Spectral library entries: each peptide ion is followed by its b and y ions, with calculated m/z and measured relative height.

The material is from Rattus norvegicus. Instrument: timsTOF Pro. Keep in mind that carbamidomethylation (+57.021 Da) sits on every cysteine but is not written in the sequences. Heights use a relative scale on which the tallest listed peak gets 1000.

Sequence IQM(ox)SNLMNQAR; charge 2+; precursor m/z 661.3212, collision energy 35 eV
m/z: 242.150 | I: 950 [b_2]
m/z: 246.156 | I: 1000 [y_2]
m/z: 374.215 | I: 512 [y_3]
m/z: 389.185 | I: 479 [b_3]
m/z: 488.258 | I: 694 [y_4]
m/z: 590.260 | I: 545 [b_5]
m/z: 619.298 | I: 636 [y_5]
m/z: 703.344 | I: 446 [b_6]
m/z: 732.382 | I: 727 [y_6]
m/z: 834.385 | I: 545 [b_7]
m/z: 846.425 | I: 314 [y_7]
m/z: 933.457 | I: 876 [y_8]
m/z: 1080.492 | I: 198 [y_9]
m/z: 1208.551 | I: 74 [y_10]

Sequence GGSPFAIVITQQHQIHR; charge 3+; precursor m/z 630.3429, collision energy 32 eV
m/z: 312.178 | I: 350 [y_2]
m/z: 425.262 | I: 714 [y_3]
m/z: 517.241 | I: 341 [b_6]
m/z: 524.276 | I: 387 [y_8++]
m/z: 553.320 | I: 396 [y_4]
m/z: 580.818 | I: 544 [y_9++]
m/z: 630.325 | I: 267 [b_7]
m/z: 630.352 | I: 567 [y_10++]
m/z: 686.894 | I: 567 [y_11++]
m/z: 690.379 | I: 106 [y_5]
m/z: 722.413 | I: 1000 [y_12++]
m/z: 795.947 | I: 221 [y_13++]
m/z: 818.438 | I: 217 [y_6]
m/z: 844.473 | I: 558 [y_14++]
m/z: 946.497 | I: 166 [y_7]
m/z: 1047.544 | I: 106 [y_8]
m/z: 1160.628 | I: 479 [y_9]

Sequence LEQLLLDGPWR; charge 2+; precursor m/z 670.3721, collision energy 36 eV
m/z: 243.134 | I: 629 [b_2]
m/z: 371.193 | I: 879 [b_3]
m/z: 458.251 | I: 519 [y_3]
m/z: 484.277 | I: 1000 [b_4]
m/z: 515.273 | I: 621 [y_4]
m/z: 597.361 | I: 593 [b_5]
m/z: 630.299 | I: 741 [y_5]
m/z: 710.445 | I: 843 [b_6]
m/z: 743.383 | I: 407 [y_6]
m/z: 825.472 | I: 731 [b_7]
m/z: 856.468 | I: 333 [y_7]
m/z: 969.552 | I: 93 [y_8]
m/z: 1097.610 | I: 491 [y_9]